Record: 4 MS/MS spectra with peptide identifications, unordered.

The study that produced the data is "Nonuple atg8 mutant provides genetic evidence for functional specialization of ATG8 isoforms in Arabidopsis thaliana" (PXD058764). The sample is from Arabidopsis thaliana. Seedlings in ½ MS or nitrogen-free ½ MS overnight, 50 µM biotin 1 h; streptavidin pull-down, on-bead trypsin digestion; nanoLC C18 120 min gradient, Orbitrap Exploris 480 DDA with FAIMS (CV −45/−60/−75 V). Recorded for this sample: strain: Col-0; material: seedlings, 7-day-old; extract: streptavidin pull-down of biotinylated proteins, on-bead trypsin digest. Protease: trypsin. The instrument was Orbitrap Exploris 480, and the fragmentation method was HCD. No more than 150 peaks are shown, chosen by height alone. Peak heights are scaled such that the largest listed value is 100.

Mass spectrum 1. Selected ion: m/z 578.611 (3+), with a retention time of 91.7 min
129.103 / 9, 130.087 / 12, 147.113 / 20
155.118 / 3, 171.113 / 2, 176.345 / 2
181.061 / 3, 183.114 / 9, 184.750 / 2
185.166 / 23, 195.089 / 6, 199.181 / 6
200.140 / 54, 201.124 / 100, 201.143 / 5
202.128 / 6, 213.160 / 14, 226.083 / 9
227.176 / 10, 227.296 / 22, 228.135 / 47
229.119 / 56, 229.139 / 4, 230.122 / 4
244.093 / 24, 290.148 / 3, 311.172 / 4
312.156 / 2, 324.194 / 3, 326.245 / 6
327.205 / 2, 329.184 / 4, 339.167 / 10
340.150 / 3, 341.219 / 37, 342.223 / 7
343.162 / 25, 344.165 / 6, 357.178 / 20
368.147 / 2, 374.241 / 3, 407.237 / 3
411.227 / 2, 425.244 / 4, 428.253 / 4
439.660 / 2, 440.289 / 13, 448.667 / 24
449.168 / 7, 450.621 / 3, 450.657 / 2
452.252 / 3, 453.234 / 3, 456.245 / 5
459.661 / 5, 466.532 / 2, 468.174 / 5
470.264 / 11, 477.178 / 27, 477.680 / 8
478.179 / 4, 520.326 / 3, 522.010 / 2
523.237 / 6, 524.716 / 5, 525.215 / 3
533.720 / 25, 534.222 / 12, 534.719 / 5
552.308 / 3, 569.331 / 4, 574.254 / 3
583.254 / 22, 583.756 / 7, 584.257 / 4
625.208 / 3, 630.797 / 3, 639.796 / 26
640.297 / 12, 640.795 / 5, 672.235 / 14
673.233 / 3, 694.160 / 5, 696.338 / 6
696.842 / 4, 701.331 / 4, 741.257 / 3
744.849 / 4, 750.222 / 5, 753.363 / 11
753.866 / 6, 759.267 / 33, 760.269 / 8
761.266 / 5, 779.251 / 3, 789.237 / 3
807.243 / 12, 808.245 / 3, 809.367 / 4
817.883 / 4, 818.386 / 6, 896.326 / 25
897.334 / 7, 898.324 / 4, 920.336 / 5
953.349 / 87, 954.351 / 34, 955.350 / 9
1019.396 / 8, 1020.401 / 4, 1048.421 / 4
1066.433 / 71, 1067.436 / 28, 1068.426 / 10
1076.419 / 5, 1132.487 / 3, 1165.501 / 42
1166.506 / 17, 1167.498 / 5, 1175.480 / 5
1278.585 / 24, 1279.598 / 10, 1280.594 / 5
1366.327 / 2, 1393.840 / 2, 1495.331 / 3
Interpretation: VENILVIGHSC[Methylthio]C[Methylthio]GGIK (0.99)
Intensity explained: 87% | Bond coverage: 13 of 15 | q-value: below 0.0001
Annotation:
* 129.103 = y1-18
* 130.087 = y1-17
* 147.113 = y1
* 171.113 = internal IG
* 185.166 = internal LV-28
* 195.089 = internal GH
* 199.181 = internal IL-28
* 200.140 = internal NI-28
* 201.124 = a2
* 201.143 = internal NI-28 M+1
* 202.128 = a2 M+1
* 213.160 = internal LV
* 226.083 = internal EN-18
* 227.176 = internal IL
* 228.135 = internal NI
* 229.119 = b2
* 229.139 = internal NI M+1
* 230.122 = b2 M+1
* 244.093 = internal EN
* 326.245 = internal ILV
* 339.167 = internal ENI-18
* 341.219 = internal NIL
* 342.223 = internal NIL M+1
* 343.162 = b3
* 344.165 = b3 M+1
* 357.178 = internal ENI
* 374.241 = y4
* 428.253 = a4
* 439.660 = y8-18^2
* 440.289 = internal NILV
* 448.667 = y8^2
* 449.168 = y8^2 M+1
* 456.245 = b4
* 468.174 = y9-18^2
* 470.264 = internal ENIL
* 477.178 = y9^2
* 477.680 = y9^2 M+1
* 478.179 = y9^2 M+2
* 523.237 = y5
* 524.716 = y10-18^2
* 525.215 = y10-18^2 M+1
* 533.720 = y10^2
* 534.222 = y10^2 M+1
* 534.719 = y10^2 M+2
* 552.308 = b5-17
* 569.331 = b5
* 574.254 = y11-18^2
* 583.254 = y11^2
* 583.756 = y11^2 M+1
* 584.257 = y11^2 M+2
* 630.797 = y12-18^2
* 639.796 = y12^2
* 640.297 = y12^2 M+1
* 640.795 = y12^2 M+2
* 672.235 = y6
* 673.233 = y6 M+1
* 696.338 = y13^2
* 696.842 = y13^2 M+1
* 741.257 = y7-18
* 744.849 = y14-17^2
* 753.363 = y14^2
* 753.866 = y14^2 M+1
* 759.267 = y7
* 760.269 = y7 M+1
* 761.266 = y7 M+2
* 809.367 = y15-17^2
* 817.883 = y15^2
* 818.386 = y15^2 M+1
* 896.326 = y8
* 897.334 = y8 M+1
* 953.349 = y9
* 954.351 = y9 M+1
* 955.350 = y9 M+2
* 1048.421 = y10-18
* 1066.433 = y10
* 1067.436 = y10 M+1
* 1165.501 = y11
* 1166.506 = y11 M+1
* 1278.585 = y12
* 1279.598 = y12 M+1
* 1280.594 = y12 M+2

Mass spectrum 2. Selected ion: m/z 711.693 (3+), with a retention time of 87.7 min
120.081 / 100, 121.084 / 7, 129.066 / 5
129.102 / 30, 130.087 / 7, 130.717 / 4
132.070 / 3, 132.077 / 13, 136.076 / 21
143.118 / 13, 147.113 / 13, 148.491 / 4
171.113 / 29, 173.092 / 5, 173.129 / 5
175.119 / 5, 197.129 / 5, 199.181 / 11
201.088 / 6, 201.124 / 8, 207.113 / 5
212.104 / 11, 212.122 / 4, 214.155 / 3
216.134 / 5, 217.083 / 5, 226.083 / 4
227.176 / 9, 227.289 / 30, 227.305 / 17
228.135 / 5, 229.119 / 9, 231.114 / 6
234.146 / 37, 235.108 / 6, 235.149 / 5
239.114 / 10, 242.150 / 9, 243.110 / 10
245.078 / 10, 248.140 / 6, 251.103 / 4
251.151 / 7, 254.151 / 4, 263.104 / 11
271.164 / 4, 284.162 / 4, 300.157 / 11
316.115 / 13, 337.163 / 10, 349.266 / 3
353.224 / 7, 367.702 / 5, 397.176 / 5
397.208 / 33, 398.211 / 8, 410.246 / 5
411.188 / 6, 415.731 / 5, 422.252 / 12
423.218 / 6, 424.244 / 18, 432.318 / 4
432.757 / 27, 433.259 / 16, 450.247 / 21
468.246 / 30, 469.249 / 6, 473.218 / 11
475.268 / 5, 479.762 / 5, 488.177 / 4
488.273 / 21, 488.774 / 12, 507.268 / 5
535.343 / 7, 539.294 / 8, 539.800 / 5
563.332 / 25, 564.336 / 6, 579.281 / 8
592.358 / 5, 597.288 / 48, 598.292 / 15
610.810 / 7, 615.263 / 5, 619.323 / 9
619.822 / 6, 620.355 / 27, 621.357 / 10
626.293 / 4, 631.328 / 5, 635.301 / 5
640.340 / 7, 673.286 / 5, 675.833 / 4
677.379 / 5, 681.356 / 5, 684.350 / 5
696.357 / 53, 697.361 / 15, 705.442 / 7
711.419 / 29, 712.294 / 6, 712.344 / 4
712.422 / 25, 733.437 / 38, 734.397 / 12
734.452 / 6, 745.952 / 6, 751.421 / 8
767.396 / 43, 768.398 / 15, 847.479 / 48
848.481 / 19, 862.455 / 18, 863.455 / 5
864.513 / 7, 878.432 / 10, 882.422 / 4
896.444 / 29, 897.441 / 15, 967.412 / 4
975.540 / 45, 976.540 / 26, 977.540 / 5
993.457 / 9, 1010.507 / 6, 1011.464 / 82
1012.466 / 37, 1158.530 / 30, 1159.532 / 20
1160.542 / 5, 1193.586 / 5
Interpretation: LGAAHLGLNQFDEAVEAYSK (0.99)
Intensity explained: 73% | Bond coverage: 17 of 19 | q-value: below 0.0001
Annotation:
* 120.081 = imm. F
* 121.084 = imm. F M+1
* 129.066 = internal GA
* 129.102 = y1-18
* 130.087 = y1-17
* 136.076 = imm. Y
* 143.118 = a2
* 147.113 = y1
* 171.113 = b2
* 173.092 = internal EA-28
* 201.088 = internal EA
* 201.124 = internal VE-28
* 207.113 = internal AY-28
* 214.155 = a3
* 216.134 = y2-18
* 217.083 = internal DE-28
* 228.135 = internal LN
* 229.119 = internal VE
* 234.146 = y2
* 235.108 = internal AY
* 235.149 = y2 M+1
* 242.150 = b3
* 243.110 = internal NQ
* 245.078 = internal DE
* 251.103 = internal YS
* 251.151 = internal HL
* 263.104 = internal FD
* 300.157 = internal EAV
* 316.115 = internal DEA
* 337.163 = internal GAAH
* 397.208 = y3
* 398.211 = y3 M+1
* 415.731 = b9-17^2
* 422.252 = a5
* 424.244 = b9^2
* 450.247 = b5
* 468.246 = y4
* 469.249 = y4 M+1
* 479.762 = b10-17^2
* 488.273 = b10^2
* 488.774 = b10^2 M+1
* 563.332 = b6
* 564.336 = b6 M+1
* 579.281 = y5-18
* 592.358 = a7
* 597.288 = y5
* 598.292 = y5 M+1
* 610.810 = b12-17^2
* 619.323 = b12^2
* 619.822 = b12^2 M+1
* 620.355 = b7
* 621.357 = b7 M+1
* 696.357 = y6
* 697.361 = y6 M+1
* 705.442 = a8
* 733.437 = b8
* 767.396 = y7
* 768.398 = y7 M+1
* 847.479 = b9
* 848.481 = b9 M+1
* 878.432 = y8-18
* 896.444 = y8
* 897.441 = y8 M+1
* 975.540 = b10
* 976.540 = b10 M+1
* 977.540 = b10 M+2
* 993.457 = y9-18
* 1011.464 = y9
* 1012.466 = y9 M+1
* 1158.530 = y10
* 1159.532 = y10 M+1
* 1160.542 = y10 M+2

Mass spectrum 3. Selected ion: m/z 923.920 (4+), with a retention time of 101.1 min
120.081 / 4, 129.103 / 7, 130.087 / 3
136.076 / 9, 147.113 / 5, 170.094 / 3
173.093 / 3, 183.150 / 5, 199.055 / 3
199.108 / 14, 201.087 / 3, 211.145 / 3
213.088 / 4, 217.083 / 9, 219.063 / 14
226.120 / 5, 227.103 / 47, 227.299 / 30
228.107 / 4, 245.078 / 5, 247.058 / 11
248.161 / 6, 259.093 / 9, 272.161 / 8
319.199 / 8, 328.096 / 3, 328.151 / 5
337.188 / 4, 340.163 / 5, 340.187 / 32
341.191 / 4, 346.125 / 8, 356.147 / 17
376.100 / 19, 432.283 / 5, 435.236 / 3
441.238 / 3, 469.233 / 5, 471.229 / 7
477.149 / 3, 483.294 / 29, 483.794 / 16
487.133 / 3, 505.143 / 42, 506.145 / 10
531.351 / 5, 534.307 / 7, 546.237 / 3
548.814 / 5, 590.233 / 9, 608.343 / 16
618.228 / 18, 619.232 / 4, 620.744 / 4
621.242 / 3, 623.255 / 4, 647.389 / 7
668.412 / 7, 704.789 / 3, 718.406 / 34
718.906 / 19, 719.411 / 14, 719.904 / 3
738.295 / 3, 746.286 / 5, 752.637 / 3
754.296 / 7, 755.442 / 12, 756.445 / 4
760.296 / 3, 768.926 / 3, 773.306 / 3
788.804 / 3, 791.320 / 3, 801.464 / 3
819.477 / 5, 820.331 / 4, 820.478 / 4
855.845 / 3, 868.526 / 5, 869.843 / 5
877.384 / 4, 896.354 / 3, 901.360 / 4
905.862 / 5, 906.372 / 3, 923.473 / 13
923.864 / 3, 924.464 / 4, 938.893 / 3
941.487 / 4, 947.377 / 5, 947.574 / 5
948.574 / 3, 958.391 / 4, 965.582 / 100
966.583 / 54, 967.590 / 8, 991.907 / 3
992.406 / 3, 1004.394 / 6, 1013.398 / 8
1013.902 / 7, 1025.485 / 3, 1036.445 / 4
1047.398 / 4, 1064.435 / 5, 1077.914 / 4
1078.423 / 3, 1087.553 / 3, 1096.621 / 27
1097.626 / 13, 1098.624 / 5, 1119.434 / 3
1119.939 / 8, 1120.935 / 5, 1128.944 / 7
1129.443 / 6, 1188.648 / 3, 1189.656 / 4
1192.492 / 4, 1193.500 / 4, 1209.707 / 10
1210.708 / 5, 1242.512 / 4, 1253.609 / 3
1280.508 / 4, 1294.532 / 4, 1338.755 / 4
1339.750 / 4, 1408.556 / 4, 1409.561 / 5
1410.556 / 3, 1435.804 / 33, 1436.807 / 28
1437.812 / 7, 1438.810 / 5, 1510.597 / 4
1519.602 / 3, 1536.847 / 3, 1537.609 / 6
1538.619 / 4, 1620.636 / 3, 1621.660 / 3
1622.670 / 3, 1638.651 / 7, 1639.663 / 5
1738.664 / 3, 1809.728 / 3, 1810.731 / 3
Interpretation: C[Methylthio]PEDIGAGDQGHM[Oxidation]FGYATDETPELMPLSHVLATK (0.90)
Intensity explained: 59% | Bond coverage: 17 of 33 | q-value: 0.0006 | Species: Arabidopsis thaliana
Annotation:
* 120.081 = imm. F
* 129.103 = y1-18
* 130.087 = y1-17
* 136.076 = imm. Y
* 147.113 = y1
* 173.093 = internal AT
* 183.150 = internal PL-28
* 199.108 = internal TP
* 211.145 = internal PL
* 217.083 = internal TD
* 219.063 = a2
* 227.103 = internal PE
* 228.107 = internal PE M+1
* 245.078 = internal ED
* 247.058 = b2
* 248.161 = y2
* 319.199 = y3
* 328.151 = internal ETP
* 340.187 = internal PEL
* 341.191 = internal PEL M+1
* 346.125 = internal TDE
* 376.100 = b3
* 432.283 = y4
* 435.236 = internal PLSH
* 441.238 = internal TPEL
* 471.229 = internal PELM
* 483.294 = y9^2
* 483.794 = y9^2 M+1
* 531.351 = y5
* 534.307 = internal PLSHV
* 548.814 = y10^2
* 647.389 = internal PLSHVL
* 668.412 = y6
* 718.406 = y13^2
* 718.906 = y13^2 M+1
* 719.411 = y13^2 M+2
* 755.442 = y7
* 756.445 = y7 M+1
* 768.926 = y14^2
* 868.526 = y8
* 941.487 = y17^2
* 947.574 = y9-18
* 948.574 = y9-18 M+1
* 965.582 = y9
* 966.583 = y9 M+1
* 967.590 = y9 M+2
* 1096.621 = y10
* 1097.626 = y10 M+1
* 1098.624 = y10 M+2
* 1209.707 = y11
* 1210.708 = y11 M+1
* 1338.755 = y12
* 1339.750 = y12 M+1
* 1435.804 = y13
* 1436.807 = y13 M+1
* 1437.812 = y13 M+2
* 1438.810 = y13 M+3
* 1536.847 = y14

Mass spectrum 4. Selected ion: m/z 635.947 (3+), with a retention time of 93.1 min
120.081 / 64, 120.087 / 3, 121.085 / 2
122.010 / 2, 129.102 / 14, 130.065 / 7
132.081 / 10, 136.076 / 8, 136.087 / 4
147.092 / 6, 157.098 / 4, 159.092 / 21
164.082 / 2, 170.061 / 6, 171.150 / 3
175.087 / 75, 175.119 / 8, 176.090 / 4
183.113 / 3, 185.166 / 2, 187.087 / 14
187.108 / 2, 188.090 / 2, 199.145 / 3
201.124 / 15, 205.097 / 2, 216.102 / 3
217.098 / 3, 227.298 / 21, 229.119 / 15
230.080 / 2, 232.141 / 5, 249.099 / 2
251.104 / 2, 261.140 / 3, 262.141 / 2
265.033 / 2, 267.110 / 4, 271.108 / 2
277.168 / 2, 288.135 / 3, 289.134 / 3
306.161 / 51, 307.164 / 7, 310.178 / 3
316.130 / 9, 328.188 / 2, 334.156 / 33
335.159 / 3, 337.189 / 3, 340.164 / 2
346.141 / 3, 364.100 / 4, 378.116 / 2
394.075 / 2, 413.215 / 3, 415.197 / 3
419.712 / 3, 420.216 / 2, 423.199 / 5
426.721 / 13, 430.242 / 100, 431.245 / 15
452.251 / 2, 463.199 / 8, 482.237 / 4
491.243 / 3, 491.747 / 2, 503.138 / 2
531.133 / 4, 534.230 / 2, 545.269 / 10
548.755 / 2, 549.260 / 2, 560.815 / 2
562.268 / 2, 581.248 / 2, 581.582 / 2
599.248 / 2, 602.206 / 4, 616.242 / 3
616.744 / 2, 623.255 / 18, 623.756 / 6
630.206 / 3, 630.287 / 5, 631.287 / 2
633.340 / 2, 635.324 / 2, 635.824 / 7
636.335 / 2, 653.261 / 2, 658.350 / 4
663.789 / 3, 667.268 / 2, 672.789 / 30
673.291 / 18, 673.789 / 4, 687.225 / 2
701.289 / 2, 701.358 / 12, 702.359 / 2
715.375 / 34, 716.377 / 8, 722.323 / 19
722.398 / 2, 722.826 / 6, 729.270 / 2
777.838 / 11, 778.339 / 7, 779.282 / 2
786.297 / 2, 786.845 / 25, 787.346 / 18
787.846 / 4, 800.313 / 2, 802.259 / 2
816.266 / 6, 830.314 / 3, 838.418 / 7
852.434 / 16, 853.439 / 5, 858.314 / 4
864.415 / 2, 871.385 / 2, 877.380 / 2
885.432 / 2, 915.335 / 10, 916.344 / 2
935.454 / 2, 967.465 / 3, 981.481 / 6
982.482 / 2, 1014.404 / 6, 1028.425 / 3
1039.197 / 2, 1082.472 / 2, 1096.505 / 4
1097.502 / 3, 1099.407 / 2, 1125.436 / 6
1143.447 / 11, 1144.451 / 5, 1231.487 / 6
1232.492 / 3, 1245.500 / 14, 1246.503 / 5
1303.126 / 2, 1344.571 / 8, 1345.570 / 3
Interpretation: FWEVVC[Methylthio]DEHGIDPTGR (0.99)
Intensity explained: 64% | Bond coverage: 13 of 15 | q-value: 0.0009
Annotation:
* 120.081 = imm. F
* 121.085 = imm. F M+1
* 159.092 = imm. W
* 171.150 = internal VV-28
* 175.119 = y1
* 199.145 = internal VV
* 201.124 = internal EV-28
* 229.119 = internal EV
* 232.141 = y2
* 249.099 = internal EH-18
* 265.033 = internal C[Methylthio]D
* 267.110 = internal EH
* 288.135 = internal WE-28
* 306.161 = a2
* 307.164 = a2 M+1
* 310.178 = internal EVV-18
* 316.130 = internal WE
* 328.188 = internal EVV
* 334.156 = b2
* 335.159 = b2 M+1
* 364.100 = internal VC[Methylthio]D
* 394.075 = internal C[Methylthio]DE
* 413.215 = y4-17
* 415.197 = internal WEV
* 423.199 = internal HGID
* 426.721 = y8^2
* 430.242 = y4
* 431.245 = y4 M+1
* 463.199 = b3
* 482.237 = y9-18^2
* 491.243 = y9^2
* 491.747 = y9^2 M+1
* 531.133 = internal C[Methylthio]DEH
* 545.269 = y5
* 548.755 = y10^2
* 549.260 = y10^2 M+1
* 562.268 = b4
* 623.255 = y11^2
* 623.756 = y11^2 M+1
* 658.350 = y6
* 663.789 = y12-18^2
* 672.789 = y12^2
* 673.291 = y12^2 M+1
* 673.789 = y12^2 M+2
* 715.375 = y7
* 716.377 = y7 M+1
* 722.323 = y13^2
* 722.826 = y13^2 M+1
* 777.838 = y14-18^2
* 778.339 = y14-18^2 M+1
* 786.845 = y14^2
* 787.346 = y14^2 M+1
* 787.846 = y14^2 M+2
* 852.434 = y8
* 853.439 = y8 M+1
* 981.481 = y9
* 982.482 = y9 M+1
* 1096.505 = y10
* 1097.502 = y10 M+1
* 1245.500 = y11
* 1246.503 = y11 M+1
* 1344.571 = y12
* 1345.570 = y12 M+1